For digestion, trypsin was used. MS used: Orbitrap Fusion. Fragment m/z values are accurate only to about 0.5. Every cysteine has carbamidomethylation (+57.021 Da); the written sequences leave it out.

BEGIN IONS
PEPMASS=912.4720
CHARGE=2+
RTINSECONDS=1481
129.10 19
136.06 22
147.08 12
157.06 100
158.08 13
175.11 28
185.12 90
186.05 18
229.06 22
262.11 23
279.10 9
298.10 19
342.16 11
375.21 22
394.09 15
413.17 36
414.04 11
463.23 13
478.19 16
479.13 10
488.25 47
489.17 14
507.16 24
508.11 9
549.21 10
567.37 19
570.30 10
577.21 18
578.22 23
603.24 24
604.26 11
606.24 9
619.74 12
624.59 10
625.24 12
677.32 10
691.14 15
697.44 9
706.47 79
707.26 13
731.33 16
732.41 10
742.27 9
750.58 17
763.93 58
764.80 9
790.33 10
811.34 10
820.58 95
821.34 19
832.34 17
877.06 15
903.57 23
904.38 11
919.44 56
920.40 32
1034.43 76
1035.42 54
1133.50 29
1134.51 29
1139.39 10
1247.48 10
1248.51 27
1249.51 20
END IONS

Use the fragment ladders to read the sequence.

The precursor ion at m/z 912.4720 carries charge 2+, so its neutral mass is 1822.929 Da.

y series, C-terminal residue first, counted from water plus a proton (19.018):
y1 175.11: +156.09 = R
y2 262.11: +87.00 = S
y3 375.21: +113.10 = L/I
y4 488.25: +113.04 = L/I
y5 603.24: +114.99 = D
y6 731.33: +128.09 = K/Q
y7 832.34: +101.01 = T
y8 919.44: +87.10 = S
y9 1034.43: +114.99 = D
y10 1133.50: +99.07 = V
y11 1248.51: +115.01 = D
Step from the last y ion to MH+: 575.43 = a gap, left open

In the b series, reading runs from the N-terminus and begins at a proton (1.007):
b2 185.12: +184.11 = possibly A + L/I, or P + S
b3 298.10: +112.98 = L/I
b4 413.17: +115.07 = D
b6 691.14: +277.97 = possibly D + Y, or F + M, or M + M(+15.99)
b7 790.33: +99.19 = V

The complement of y 1248.51 lies 163.26 from b 413.17: Y

Result: <184.11>LDYDVDST(K/Q)DLLSR, incomplete where a mass is shown. Any L could be I.

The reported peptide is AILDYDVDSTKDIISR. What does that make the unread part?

184.11 = AI (calculated 184.121)
Whole peptide: calculated 1822.931 Da, measured 1822.929.

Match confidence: high, 99%
Assignments:
136.06,immonium Y
157.06,a2 or y1-18
175.11,y1
185.12,b2
262.11,y2
298.10,b3
375.21,y3
413.17,b4
414.04,b4 M+1
488.25,y4
489.17,y4 M+1
567.37,y10^2
603.24,y5
604.26,y5 M+1
691.14,b6
706.47,y12^2
731.33,y6
763.93,y13^2
790.33,b7
820.58,y14^2
832.34,y7
877.06,y15^2
903.57,precursor-18^2
919.44,y8
920.40,y8 M+1
1034.43,y9
1035.42,y9 M+1
1133.50,y10
1248.51,y11
1249.51,y11 M+1